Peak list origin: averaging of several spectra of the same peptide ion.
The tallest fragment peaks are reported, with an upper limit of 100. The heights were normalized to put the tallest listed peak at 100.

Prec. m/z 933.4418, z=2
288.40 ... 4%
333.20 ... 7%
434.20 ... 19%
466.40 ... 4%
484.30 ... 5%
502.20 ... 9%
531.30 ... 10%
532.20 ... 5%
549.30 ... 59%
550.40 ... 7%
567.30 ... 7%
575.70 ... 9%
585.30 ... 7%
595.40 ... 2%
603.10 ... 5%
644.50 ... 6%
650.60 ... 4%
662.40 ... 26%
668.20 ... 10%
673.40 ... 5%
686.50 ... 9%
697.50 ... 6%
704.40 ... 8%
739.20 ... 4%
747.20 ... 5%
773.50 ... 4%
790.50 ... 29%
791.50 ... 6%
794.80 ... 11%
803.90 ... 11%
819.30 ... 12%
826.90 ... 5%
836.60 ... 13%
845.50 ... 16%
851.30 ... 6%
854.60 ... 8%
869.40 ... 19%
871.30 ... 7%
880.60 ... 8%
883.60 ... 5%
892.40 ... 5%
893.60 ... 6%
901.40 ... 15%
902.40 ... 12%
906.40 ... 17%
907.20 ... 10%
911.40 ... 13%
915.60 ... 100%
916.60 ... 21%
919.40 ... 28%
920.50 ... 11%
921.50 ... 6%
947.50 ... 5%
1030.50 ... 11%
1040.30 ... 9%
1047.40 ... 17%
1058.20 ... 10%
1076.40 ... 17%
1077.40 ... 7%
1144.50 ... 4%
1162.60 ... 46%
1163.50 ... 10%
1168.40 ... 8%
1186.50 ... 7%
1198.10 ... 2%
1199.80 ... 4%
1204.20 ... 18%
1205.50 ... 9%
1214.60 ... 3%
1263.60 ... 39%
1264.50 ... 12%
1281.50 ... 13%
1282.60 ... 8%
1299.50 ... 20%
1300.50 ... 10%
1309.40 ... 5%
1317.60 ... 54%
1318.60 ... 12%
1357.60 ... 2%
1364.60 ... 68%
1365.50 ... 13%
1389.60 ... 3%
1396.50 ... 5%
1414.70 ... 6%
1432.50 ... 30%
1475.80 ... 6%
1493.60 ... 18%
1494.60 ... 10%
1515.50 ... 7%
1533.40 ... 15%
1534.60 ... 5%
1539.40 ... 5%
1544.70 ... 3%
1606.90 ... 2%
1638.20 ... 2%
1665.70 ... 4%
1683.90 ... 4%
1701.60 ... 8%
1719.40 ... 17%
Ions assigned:
333.20: y2
434.20: y3
549.30: y4
662.40: y5
790.50: y6
919.40: y7
1047.40: y8
1162.60: y9
1263.60: y10
1364.60: y11
1493.60: y12
1606.90: y13
803.90: y13^2
854.60: y14^2
502.20: b5
603.10: b6
704.40: b7
819.30: b8
947.50: b9
1076.40: b10
1317.60: b12
1432.50: b13
1533.40: b14
531.30: y4-H2O
901.40: y7-H2O
1030.50: y8-NH3
1144.50: y9-H2O
845.50: y14-H2O^2
484.30: b5-H2O
585.30: b6-H2O
1186.50: b11-H2O
1299.50: b12-H2O
1414.70: b13-H2O
1515.50: b14-H2O
1701.60: b15-H2O
550.40: y4 iso1
791.50: y6 iso1
920.50: y7 iso1
1077.40: b10 iso1
1163.50: y9 iso1
1264.50: y10 iso1
1318.60: b12 iso1
1365.50: y11 iso1
1494.60: y12 iso1
1534.60: b14 iso1
Ranking:
1. ASTLETTDQEQIDTWK (confident)
Chemical formula: C79H124N20O32; Theoretical neutral mass: 1864.8691 Da; Explained intensity: 60%; Bonds covered: 13 of 15; From protein: Deadenylation-dependent mRNA-decapping factor pdc2 (pdc2, O42958); Location: 477-492; Residues the ladder does not order: A1-S2, W15-K16

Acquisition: The sample was obtained from Schizosaccharomyces pombe. Fragmentation = CID. Low-resolution MS/MS; allow 0.5 m/z on fragment masses.